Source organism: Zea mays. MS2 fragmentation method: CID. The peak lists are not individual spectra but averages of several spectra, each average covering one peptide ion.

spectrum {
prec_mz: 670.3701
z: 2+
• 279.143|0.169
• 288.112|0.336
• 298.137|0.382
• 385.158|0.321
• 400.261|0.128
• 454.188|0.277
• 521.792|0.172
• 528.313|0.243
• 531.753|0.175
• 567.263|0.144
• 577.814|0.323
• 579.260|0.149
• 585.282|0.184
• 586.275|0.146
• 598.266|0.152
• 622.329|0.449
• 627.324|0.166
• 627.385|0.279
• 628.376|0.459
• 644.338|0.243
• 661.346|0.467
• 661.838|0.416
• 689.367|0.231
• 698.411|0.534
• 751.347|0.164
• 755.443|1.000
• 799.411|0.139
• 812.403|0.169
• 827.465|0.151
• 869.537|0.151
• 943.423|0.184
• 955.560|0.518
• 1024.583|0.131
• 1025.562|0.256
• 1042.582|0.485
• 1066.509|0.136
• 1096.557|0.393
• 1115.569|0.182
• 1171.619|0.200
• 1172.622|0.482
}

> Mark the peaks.
- 755.443: y7
- 698.411: y6
- 955.560: y9
- 1042.582: y10
- 661.346: prec-H2O^2+
- 661.838: prec-NH3^2+
- 1096.557: b11
- 298.137: b3
- 288.112: AES internal
- 577.814: y11-NH3^2+
- 385.158: b4
- 627.385: y5
- 454.188: b5-H2O
- 1025.562: y10-NH3
- 528.313: y4
- 1171.619: y11
- 585.282: b6
- 521.792: y10^2+
- 812.403: b9
- 567.263: b6-H2O
- 1024.583: y10-H2O
- 400.261: y3

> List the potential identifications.
PAESSLGAVQRPK (0.99)